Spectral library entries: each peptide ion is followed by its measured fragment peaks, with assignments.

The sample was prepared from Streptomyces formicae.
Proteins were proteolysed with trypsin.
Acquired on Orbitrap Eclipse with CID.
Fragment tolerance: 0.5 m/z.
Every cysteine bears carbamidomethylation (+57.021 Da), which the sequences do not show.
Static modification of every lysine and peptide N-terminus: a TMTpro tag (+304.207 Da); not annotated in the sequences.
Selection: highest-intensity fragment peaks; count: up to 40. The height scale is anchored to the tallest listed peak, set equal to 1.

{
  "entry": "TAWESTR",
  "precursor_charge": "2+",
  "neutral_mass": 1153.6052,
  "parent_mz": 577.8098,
  "data": {"355.03": 0.156, "356.05": 0.209, "363.14": [0.192, "y_3"], "406.28": [0.059, "b_1"], "477.22": [0.063, "b_2"], "542.70": 1.000, "543.36": 0.056, "545.77": 0.054, "547.43": 0.054, "551.30": 0.173, "551.87": 0.065, "555.27": 0.074, "555.71": 0.084, "556.14": 0.089, "556.73": 0.193, "557.21": 0.068, "559.87": 0.210, "562.86": 0.063, "563.18": 0.058, "565.57": 0.215, "566.01": 0.124, "566.43": 0.078, "568.30": 0.064, "568.79": [0.490, "precursor-H2O^2"], "569.30": 0.188, "595.86": 0.103, "663.37": [0.105, "b_3"], "792.43": [0.371, "b_4"], "847.42": 0.137, "879.56": [0.056, "b_5"], "925.44": 0.084, "980.53": [0.085, "b_6"], "993.54": 0.074, "994.54": 0.260, "995.48": 0.100, "996.43": 0.119, "997.47": 0.302, "998.45": 0.479, "999.51": 0.530, "1000.51": 0.232}
}
Match confidence: 99%

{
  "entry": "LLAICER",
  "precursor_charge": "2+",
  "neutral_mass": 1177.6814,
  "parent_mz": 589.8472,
  "data": {"418.30": [0.394, "b_1"], "445.23": 0.440, "445.75": 0.472, "446.26": 0.106, "447.10": [0.169, "y_3-NH3"], "451.34": 0.181, "452.30": 0.088, "531.36": [0.279, "b_2"], "535.27": 0.112, "535.75": 0.107, "544.35": 0.258, "545.32": 0.091, "548.36": 0.112, "550.33": 0.088, "554.25": 0.415, "554.84": 0.167, "563.56": 0.093, "568.84": 0.090, "580.73": [0.206, "precursor-H2O^2"], "581.30": 0.123, "602.40": [0.278, "b_3"], "609.35": 0.115, "648.29": [0.230, "y_5"], "658.84": 0.189, "705.19": 0.143, "715.46": [0.456, "b_4"], "761.41": [0.521, "y_6"], "875.57": [0.253, "b_5"], "877.44": 0.169, "878.49": 0.211, "949.58": 0.204, "1004.57": [0.549, "b_6"], "1017.56": 0.165, "1018.58": 0.739, "1019.53": 0.233, "1020.55": 0.312, "1021.59": 1.000, "1022.54": 0.825, "1023.56": 0.895, "1024.57": 0.493}
}
Match confidence: 99%

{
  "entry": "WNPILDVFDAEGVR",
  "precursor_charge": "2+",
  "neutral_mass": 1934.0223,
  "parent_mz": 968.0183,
  "data": {"331.16": [0.088, "y_3"], "463.28": [0.119, "a_1"], "491.29": [0.260, "b_1"], "531.30": [0.556, "y_5"], "594.31": 0.240, "605.33": [0.546, "b_2"], "619.33": 0.097, "724.38": 0.127, "749.41": 0.363, "752.90": 0.119, "766.44": 0.368, "793.36": [0.090, "y_7"], "809.52": 0.163, "815.50": [0.229, "b_4"], "844.90": 0.335, "892.44": [0.585, "y_8"], "901.47": 0.201, "928.58": [0.203, "b_5"], "932.50": 0.102, "946.32": 0.090, "950.34": 0.262, "1007.45": [0.261, "y_9"], "1043.59": [0.626, "b_6"], "1044.53": [0.120, "b_6+i"], "1120.53": [0.284, "y_10"], "1142.69": [0.157, "b_7"], "1291.68": 0.094, "1330.71": [1.000, "y_12"], "1331.69": [0.228, "y_12+i"], "1404.79": [0.741, "b_9"], "1405.76": [0.095, "b_9+i"], "1444.73": [0.697, "y_13"], "1445.74": [0.134, "y_13+i"], "1447.80": [0.200, "a_10"], "1604.81": [0.199, "b_11"], "1774.89": 0.225, "1777.87": 0.177, "1778.88": 0.324, "1779.85": 0.680, "1780.89": 0.205}
}
Match confidence: 99%

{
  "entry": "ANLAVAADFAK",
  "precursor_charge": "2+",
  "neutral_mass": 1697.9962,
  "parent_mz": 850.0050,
  "data": {"376.25": [0.149, "b_1"], "451.33": [0.403, "y_1"], "452.34": [0.070, "y_1+i"], "490.36": [0.134, "b_2"], "522.39": [0.176, "y_2"], "575.37": [0.107, "a_3"], "603.41": [0.319, "b_3"], "669.46": [0.816, "y_3"], "674.40": [0.494, "b_4"], "745.44": [0.070, "a_5"], "773.54": [0.788, "b_5"], "784.54": [0.287, "y_4"], "814.90": 0.097, "840.99": [0.220, "precursor-H2O^2"], "841.50": 0.240, "855.43": [0.116, "y_5"], "915.57": [0.239, "b_7"], "926.57": [0.754, "y_6"], "927.44": [0.079, "y_6+i"], "1025.59": [0.374, "y_7"], "1030.59": [0.756, "b_8"], "1031.64": [0.075, "b_8+i"], "1096.65": [0.322, "y_8"], "1107.59": 0.077, "1177.66": [0.268, "b_9"], "1209.73": [0.113, "y_9"], "1248.72": [0.489, "b_10"], "1249.66": [0.068, "b_10+i"], "1323.76": [0.272, "y_10"], "1394.88": 0.105, "1469.82": 0.166, "1537.86": 0.066, "1538.87": 0.361, "1539.84": 0.137, "1540.81": 0.193, "1541.85": 0.400, "1542.84": 0.437, "1543.86": 1.000, "1544.50": 0.066, "1544.94": 0.274}
}
Match confidence: 99%

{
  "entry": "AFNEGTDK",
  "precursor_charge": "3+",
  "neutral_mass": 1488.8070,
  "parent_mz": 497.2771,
  "data": {"175.12": 0.032, "282.08": 0.042, "323.14": 0.042, "353.81": [0.160, "y_4-H2O^2"], "362.75": [0.040, "y_4^2"], "383.71": [0.061, "b_4^2"], "395.15": 0.033, "402.69": 0.107, "403.25": [0.085, "b_5-H2O^2"], "418.19": 0.044, "451.34": [0.150, "y_1"], "462.68": [0.138, "b_6^2"], "463.25": 0.043, "470.80": 0.069, "471.24": 0.033, "476.54": 0.061, "479.23": 0.065, "485.55": 0.643, "488.21": 0.088, "491.28": [1.000, "precursor-H2O^3"], "511.18": 0.068, "520.20": 0.061, "557.81": [0.036, "y_7^2"], "566.36": [0.088, "y_2"], "599.38": 0.085, "610.33": 0.055, "637.36": [0.073, "b_3"], "667.37": [0.037, "y_3"], "667.86": 0.035, "685.43": 0.108, "686.40": 0.057, "691.43": 0.036, "706.31": 0.043, "712.38": 0.035, "766.40": [0.097, "b_4"], "819.51": 0.056, "836.45": [0.129, "y_5-NH3"], "837.42": [0.047, "y_5-NH3+i"], "838.47": 0.049, "839.45": 0.085}
}
Match confidence: 99%

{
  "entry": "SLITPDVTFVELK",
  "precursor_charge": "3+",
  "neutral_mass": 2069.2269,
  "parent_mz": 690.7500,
  "data": {"388.34": 0.049, "450.33": 0.057, "451.34": [1.000, "y_1"], "452.36": [0.102, "y_1+i"], "515.82": [0.058, "b_7^2"], "557.28": [0.158, "b_8-H2O^2"], "557.87": 0.054, "564.42": [0.383, "y_2"], "565.17": 0.041, "566.35": [0.127, "b_8^2"], "566.91": 0.041, "583.76": 0.039, "617.28": 0.037, "618.40": [0.109, "b_3"], "630.36": 0.078, "630.89": [0.888, "b_9-H2O^2"], "631.49": 0.330, "632.87": 0.045, "633.38": 0.110, "639.88": [0.133, "b_9^2"], "640.50": 0.049, "655.52": 0.047, "661.53": 0.068, "675.48": [0.179, "y_3-H2O"], "676.48": 0.061, "679.20": 0.049, "681.67": 0.046, "701.53": [0.048, "b_4-H2O"], "719.47": [0.156, "b_4"], "753.34": 0.041, "754.08": [0.999, "b_11^2"], "788.35": 0.049, "792.53": [0.156, "y_4"], "793.43": [0.060, "y_4+i"], "810.42": [0.603, "b_12^2"], "810.95": 0.474, "1030.59": [0.088, "b_7"], "1113.65": [0.044, "b_8-H2O"], "1131.66": [0.085, "b_8"], "1278.77": [0.041, "b_9"]}
}
Match confidence: 99%